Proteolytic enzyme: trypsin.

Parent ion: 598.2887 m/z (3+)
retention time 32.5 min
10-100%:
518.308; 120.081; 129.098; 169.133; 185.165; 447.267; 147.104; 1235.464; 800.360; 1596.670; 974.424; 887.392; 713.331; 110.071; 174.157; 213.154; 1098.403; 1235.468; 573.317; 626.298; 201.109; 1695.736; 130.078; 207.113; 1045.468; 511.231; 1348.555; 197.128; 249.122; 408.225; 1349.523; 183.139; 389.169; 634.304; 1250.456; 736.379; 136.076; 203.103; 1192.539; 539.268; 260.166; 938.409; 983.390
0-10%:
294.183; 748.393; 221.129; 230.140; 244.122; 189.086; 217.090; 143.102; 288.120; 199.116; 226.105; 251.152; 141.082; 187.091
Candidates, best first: {"IVTSAEFASSSSSMNFK": "99%"}
Modifications: none | Calculated mass: 1791.8349 Da | Error: +5.2 ppm | Intensity explained: 30% | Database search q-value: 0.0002 | Termini: one end was not made by the enzyme | Residues the ladder does not order: I1-E6, F16-K17
Ion assignments:
m/z 120.081: imm. F
m/z 185.165: a(2)
m/z 288.120: internal SAE
m/z 294.183: y(2)
m/z 389.169: internal TSAE
m/z 408.225: y(3)
m/z 539.268: y(4)
m/z 626.298: y(5)
m/z 713.331: y(6)
m/z 748.393: b(7)
m/z 800.360: y(7)
m/z 887.392: y(8)
m/z 974.424: y(9)
m/z 1045.468: y(10)
m/z 1192.539: y(11)